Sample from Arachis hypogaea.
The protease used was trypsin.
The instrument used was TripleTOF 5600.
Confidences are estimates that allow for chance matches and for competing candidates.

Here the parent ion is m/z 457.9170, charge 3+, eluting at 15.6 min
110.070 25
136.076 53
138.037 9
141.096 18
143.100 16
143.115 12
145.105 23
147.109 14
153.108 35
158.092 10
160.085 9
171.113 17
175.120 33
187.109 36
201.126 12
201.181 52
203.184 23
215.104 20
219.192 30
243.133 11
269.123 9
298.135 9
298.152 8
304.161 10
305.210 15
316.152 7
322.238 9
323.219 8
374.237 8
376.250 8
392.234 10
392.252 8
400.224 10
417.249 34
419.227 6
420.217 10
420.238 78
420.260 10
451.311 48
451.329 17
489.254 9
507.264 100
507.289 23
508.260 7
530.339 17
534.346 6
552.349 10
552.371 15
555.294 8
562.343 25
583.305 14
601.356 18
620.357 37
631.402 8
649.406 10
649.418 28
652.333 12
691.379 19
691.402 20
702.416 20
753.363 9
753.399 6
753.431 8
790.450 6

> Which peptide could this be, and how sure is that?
{"[iTRAQ8plex]-DYSTAILER": "99%"}

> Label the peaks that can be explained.
136.076,immonium Y
158.092,y1-NH3
175.120,y1
304.161,y2
392.252,a1
400.224,y3-NH3
417.249,y3
420.238,b1
530.339,y4
583.305,b2
601.356,y5
652.333,b3-H2O
702.416,y6
753.363,b4-H2O

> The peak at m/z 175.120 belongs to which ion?
The m/z 175.120 peak is y1, meaning the last residue (R), charge 1+.

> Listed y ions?
y1, y2, y3, y4, y5 and y6.

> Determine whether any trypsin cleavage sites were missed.
None were missed.

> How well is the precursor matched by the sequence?
Error in ppm: -4.1 (calculated m/z 457.9189).